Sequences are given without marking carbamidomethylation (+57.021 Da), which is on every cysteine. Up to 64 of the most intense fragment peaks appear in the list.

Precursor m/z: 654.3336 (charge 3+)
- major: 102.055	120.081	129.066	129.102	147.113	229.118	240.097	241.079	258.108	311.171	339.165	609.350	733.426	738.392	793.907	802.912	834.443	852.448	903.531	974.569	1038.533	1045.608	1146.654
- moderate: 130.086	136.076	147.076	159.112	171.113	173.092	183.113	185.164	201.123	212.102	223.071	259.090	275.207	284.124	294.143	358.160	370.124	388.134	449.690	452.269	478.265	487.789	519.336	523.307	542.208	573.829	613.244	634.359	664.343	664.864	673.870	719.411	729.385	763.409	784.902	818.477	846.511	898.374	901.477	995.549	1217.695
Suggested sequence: EQVEEEATAAGIVDMIKK
Assignment confidence: secure
Mods: none
Molecular formula: C83H141N21O31S
Calculated mass: 1959.9823 Da
Precursor error: -1.7 ppm
Explained intensity: 76%
Measured neutral mass: 1959.979 Da
Order not shown by the fragments: E1-Q2, M15-I16
Interpreted peaks: 240.10 -> b2-H2O, 903.53 -> y8, 974.57 -> y9, 802.91 -> y15++, 733.43 -> y6, 129.07 -> int. AG, 1045.61 -> y10, 258.11 -> b2, 852.45 -> y16++, 1146.65 -> y11, 339.17 -> b3-H2O, 738.39 -> y14++, 129.10 -> y1-H2O, 793.91 -> y15-H2O++, 102.06 -> a1, 229.12 -> int. VE, 241.08 -> b2-NH3, 609.35 -> y12++, 147.11 -> y1, 634.36 -> y5, 275.21 -> y2, 259.09 -> int. EE, 201.12 -> int. VE-CO, 673.87 -> y13++, 729.39 -> y14-H2O++, 573.83 -> y11++, 846.51 -> y7, 1217.70 -> y12, 487.79 -> y9++, 664.86 -> y13-H2O++, 519.34 -> y4, 358.16 -> int. VEE, 523.31 -> y10++, 370.12 -> int. EEE-H2O, 452.27 -> y8++, 130.09 -> y1-NH3, 388.13 -> int. EEE, 173.09 -> int. AT, 898.37 -> b8-H2O
Probable co-eluting peptide: LGVGFAVNNAFAK, charge 2, m/z 654.36; its peaks: 171.11 -> b2, 664.34 -> y6, 763.41 -> y7, 834.44 -> y8, 1038.53 -> y10

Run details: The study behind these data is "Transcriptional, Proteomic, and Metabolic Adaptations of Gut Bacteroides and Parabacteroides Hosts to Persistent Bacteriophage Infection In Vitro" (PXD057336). Enzymatic digestion was performed using trypsin. Which instrument and fragmentation? Orbitrap Exploris 480 and HCD.